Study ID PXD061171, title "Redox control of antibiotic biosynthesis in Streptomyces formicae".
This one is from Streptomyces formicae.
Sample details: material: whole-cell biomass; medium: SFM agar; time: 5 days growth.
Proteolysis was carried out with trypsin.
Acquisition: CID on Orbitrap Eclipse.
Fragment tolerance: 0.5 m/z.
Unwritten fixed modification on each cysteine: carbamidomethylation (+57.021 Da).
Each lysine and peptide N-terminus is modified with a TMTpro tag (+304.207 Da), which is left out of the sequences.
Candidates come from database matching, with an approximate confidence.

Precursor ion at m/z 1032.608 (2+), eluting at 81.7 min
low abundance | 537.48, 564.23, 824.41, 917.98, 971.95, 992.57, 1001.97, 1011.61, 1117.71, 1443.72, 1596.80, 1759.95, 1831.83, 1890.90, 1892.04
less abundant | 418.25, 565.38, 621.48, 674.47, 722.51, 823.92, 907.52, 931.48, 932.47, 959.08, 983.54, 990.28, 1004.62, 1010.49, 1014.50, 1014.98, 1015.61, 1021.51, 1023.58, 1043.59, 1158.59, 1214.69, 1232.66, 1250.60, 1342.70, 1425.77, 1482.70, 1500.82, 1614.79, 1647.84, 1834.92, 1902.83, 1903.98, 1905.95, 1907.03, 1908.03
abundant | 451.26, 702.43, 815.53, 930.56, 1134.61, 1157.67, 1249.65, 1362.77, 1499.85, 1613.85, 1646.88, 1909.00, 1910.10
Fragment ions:
ion	m/z
y1	451.26
y3	621.48
y4	722.51
y6	907.52
y7	1021.51
y8	1134.61
y9	1249.65
y10	1362.77
y11	1499.85
y12	1646.88
y12^2	823.92
b1	418.25
b2	565.38
b3	702.43
b4	815.53
b5	930.56
b6	1043.59
b7	1157.67
b8	1214.69
b9	1342.70
b10	1443.72
b11	1500.82
b12	1613.85
y7-NH3	1004.62
y8-NH3	1117.71
y9-NH3	1232.66
b10-H2O	1425.77
b11-H2O	1482.70
b12-NH3	1596.80
a2	537.48
a3	674.47
prec-H2O^2	1023.58
b5 isotope	931.48
b7 isotope	1158.59
y9 isotope	1250.60
b12 isotope	1614.79
y12 isotope	1647.84
Proposed peptide: LFHIDLNGQTGIK
Reliability: 99%
Alternative assignments: none
Modifications: only the fixed ones
Matched intensity: 72%
Bond coverage: 12 of 12
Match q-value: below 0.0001